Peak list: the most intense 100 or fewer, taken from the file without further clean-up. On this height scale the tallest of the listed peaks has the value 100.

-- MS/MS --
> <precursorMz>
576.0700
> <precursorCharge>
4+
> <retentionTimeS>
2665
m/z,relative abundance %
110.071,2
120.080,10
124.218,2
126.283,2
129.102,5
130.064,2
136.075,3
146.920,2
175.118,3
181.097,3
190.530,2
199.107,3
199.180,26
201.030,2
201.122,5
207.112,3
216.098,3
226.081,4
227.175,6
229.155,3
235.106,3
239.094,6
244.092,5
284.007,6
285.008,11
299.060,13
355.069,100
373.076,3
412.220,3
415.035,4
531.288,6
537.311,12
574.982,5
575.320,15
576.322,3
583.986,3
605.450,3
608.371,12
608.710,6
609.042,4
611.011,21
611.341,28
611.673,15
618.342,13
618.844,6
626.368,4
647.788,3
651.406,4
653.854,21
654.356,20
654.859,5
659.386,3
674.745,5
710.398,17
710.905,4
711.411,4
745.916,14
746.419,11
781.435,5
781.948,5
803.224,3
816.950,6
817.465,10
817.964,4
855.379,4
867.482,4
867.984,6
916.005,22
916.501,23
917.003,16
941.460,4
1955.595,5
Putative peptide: IINEPTAAAIAYGLDKKVGAER at M+1
Confidence: fairly confident
PTMs: none | Cleavages seen: 12 of 21 | Protein: Heat shock cognate 71 kDa protein (HSPA8, P11142) | Residues: 172-193 | Observed mass: 2300.251 Da (M+1 peak) | Order taken from the database: N3-E4, Y12-K16, V18-E21
Identified fragments:
m/z 136.075: imm(Y)
m/z 175.118: y(1)+
m/z 199.180: a(2)+
m/z 227.175: b(2)+
m/z 412.220: int PTAAA
m/z 531.288: y(5)+
m/z 611.011: y(18)+++
m/z 611.341: y(18)+++ M+1
m/z 611.673: y(18)+++ M+2
m/z 618.342: y(11)++
m/z 618.844: y(11)++ M+1
m/z 653.854: y(12)++
m/z 654.356: y(12)++ M+1
m/z 654.859: y(12)++ M+2
m/z 659.386: y(6)+
m/z 710.398: y(13)++
m/z 710.905: y(13)++ M+1
m/z 711.411: y(13)++ M+2
m/z 745.916: y(14)++
m/z 746.419: y(14)++ M+1
m/z 781.435: y(15)++
m/z 816.950: y(16)++
m/z 867.482: y(17)++
m/z 867.984: y(17)++ M+1
m/z 916.005: y(18)++
m/z 916.501: y(18)++ M+1
m/z 917.003: y(18)++ M+2

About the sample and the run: Organism of origin: Homo sapiens. Protease: trypsin. Fragmentation type: HCD.